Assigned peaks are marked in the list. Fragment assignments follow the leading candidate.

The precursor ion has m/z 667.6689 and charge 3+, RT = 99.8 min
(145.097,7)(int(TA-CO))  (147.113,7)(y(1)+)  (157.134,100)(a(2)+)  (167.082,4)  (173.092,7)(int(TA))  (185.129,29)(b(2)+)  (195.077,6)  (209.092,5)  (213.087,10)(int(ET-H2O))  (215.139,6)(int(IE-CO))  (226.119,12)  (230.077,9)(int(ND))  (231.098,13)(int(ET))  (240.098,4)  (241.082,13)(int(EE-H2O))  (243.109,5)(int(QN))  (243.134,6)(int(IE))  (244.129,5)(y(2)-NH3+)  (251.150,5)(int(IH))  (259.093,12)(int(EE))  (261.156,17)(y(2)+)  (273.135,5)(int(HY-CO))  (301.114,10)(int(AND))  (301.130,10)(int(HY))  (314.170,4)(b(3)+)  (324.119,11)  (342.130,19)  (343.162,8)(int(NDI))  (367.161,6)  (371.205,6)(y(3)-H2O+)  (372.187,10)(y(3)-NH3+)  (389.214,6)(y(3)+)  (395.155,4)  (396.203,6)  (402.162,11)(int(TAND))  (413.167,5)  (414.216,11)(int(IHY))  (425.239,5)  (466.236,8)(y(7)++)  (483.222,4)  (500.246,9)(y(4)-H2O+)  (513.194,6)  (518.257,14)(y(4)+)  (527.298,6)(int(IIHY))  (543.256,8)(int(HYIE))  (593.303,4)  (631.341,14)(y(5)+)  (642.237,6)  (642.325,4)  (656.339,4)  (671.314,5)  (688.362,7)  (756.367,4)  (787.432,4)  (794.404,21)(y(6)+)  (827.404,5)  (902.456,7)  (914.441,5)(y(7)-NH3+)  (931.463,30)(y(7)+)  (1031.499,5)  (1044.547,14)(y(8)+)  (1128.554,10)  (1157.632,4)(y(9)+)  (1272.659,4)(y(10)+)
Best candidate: AIEETANDIIHYIEQNK
Reliability: high
Also possible: -
PTMs: none
Elemental formula: C87H137N23O31
Calculated monoisotopic mass: 1999.9851 Da
Share of listed intensity explained: 75%
Cleavages seen: 12 of 16
Observed mass: 1999.985 Da

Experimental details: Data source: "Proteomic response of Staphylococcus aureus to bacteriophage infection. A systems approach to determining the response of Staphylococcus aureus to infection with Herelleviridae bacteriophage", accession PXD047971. Species: Staphylococcus aureus. Experimental condition: strain: SA191REV (sequence type 239); material: cells; medium: LB. Digestion: trypsin. Instrument = Q Exactive HF.